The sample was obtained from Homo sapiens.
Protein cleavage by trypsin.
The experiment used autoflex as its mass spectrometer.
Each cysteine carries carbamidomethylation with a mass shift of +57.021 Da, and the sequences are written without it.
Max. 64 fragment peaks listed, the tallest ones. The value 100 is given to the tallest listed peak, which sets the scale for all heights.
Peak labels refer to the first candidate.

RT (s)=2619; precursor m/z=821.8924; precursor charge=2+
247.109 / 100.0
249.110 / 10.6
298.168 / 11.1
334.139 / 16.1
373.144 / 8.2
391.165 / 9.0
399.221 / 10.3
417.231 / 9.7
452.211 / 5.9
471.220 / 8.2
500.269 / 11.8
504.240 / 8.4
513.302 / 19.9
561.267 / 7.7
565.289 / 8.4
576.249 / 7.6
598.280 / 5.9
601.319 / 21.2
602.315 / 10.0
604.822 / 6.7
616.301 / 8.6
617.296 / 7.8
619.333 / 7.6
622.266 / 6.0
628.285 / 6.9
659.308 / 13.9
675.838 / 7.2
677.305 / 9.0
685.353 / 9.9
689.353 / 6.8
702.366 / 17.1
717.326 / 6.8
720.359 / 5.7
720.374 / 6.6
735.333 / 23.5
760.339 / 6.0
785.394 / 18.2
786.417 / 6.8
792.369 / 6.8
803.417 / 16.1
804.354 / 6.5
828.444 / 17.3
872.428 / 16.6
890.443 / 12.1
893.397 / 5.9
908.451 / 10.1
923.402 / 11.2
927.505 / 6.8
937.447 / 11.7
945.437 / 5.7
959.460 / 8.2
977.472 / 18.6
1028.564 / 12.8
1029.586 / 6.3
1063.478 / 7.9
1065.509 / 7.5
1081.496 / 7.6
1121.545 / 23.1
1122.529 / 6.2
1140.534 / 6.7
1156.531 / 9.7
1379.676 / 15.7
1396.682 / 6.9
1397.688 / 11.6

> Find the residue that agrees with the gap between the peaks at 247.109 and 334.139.
The observed gap, 87.030, agrees with the residue mass of serine (S), 87.032.

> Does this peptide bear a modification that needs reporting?
Negative.

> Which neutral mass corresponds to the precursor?
1641.770 Da, found by subtracting 1.00728 from the m/z and multiplying the difference by 2.

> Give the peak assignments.
247.109: y2+ +PM; 334.139: y3+ +S; 391.165: y4+ +G; 504.240: y5+ +L; 561.267: y6+ +G; 735.333: y8+ +SS; 923.402: y10+ +TS; 417.231: b4+; 619.333: b6+ +TT; 720.374: b7+ +T; 908.451: b9+ +TS; 1396.682: b15+; 373.144: y4-H2O+; 717.326: y8-H2O+; 804.354: y9-H2O+; 399.221: b4-H2O+; 500.269: b5-H2O+; 601.319: b6-H2O+; 702.366: b7-H2O+; 803.417: b8-H2O+; 890.443: b9-H2O+; 977.472: b10-H2O+; 1121.545: b12-H2O+; 1397.688: b15+ isotope

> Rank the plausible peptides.
TTITTTTTSSSGLGSPM (near certain, 99%)

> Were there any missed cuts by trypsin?
Missed sites: 0.

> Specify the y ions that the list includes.
y2, y3, y4, y5, y6, y8 and y10.

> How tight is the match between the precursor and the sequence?
Taking 821.8956 as the calculated m/z, the error equals -3.9 ppm.

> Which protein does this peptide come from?
Myeloid-associated differentiation marker (MYADM, Q96S97), residues 8 to 24.